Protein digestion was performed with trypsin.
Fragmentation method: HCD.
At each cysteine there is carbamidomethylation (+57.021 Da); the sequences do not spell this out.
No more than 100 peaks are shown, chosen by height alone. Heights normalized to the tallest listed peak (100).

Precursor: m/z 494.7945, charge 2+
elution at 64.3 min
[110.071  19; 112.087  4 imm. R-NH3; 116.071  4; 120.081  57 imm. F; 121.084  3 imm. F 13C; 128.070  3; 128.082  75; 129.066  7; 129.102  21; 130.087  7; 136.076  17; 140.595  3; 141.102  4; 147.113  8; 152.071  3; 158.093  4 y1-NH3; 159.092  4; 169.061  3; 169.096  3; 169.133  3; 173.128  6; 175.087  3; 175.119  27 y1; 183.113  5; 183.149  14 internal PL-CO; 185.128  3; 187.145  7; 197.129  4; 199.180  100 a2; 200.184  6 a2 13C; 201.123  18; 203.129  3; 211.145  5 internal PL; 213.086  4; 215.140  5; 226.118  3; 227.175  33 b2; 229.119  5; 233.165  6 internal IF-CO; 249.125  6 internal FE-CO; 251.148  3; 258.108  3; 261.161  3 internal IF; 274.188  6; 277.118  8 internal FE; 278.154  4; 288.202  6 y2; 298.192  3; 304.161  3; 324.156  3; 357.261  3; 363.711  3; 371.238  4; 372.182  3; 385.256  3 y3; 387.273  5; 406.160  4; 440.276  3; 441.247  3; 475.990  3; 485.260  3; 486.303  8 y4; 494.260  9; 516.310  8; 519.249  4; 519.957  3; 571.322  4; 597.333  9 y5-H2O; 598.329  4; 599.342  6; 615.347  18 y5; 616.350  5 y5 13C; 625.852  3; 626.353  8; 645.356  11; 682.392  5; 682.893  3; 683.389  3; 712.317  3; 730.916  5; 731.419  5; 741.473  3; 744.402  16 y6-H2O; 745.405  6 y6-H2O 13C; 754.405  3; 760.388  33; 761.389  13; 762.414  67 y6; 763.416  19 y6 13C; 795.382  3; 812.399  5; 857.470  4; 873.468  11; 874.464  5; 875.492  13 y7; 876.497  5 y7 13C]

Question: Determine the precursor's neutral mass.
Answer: 987.574 Da. Working: subtract the proton mass 1.00728 from the m/z, then multiply by 2.

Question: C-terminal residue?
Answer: R, arginine.

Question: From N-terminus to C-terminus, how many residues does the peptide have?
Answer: 8 residues in total.

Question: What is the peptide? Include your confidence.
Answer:
* IIFETPLR: 99%

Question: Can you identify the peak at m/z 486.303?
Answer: At m/z 486.303: y4, corresponding to the last 4 residues (TPLR), charge 1+.